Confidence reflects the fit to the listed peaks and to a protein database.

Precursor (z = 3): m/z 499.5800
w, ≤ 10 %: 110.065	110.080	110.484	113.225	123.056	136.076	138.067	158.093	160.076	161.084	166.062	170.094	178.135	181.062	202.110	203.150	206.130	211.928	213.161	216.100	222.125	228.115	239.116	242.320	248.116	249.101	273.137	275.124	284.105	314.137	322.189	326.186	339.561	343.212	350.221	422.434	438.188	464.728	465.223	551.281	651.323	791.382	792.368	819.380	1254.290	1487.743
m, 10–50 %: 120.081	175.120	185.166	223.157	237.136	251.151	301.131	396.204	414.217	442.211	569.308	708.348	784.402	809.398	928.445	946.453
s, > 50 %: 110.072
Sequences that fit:
#1 HIYHHTGNNTFR (confidence 99%)
PTMs: none
Elemental formula: C66H93N23O18
Share of listed intensity explained: 65%
Neutral mass: 1495.718 Da
Order taken from the database: H1-I2, N8-T10
Peak annotations: immonium H at 110.072; immonium F at 120.081; immonium Y at 136.076; y1-NH3 at 158.093; y1 at 175.120; internal NT at 216.100; a2 at 223.157; internal HT at 239.116; b2 at 251.151; internal YH-CO at 273.137; internal HH at 275.124; internal YH at 301.131; y2 at 322.189; b3-H2O at 396.204; b3 at 414.217; internal YHH at 438.188; y8-H2O 2+ at 464.728; y8-NH3 2+ at 465.223; b4 at 551.281; y5 at 651.323; y6 at 708.348; y7-H2O at 791.382; y7-NH3 at 792.368; y7 at 809.398; y8-H2O at 928.445; y8 at 946.453

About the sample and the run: The biological source of the sample is Homo sapiens. The data were collected using HCD fragmentation.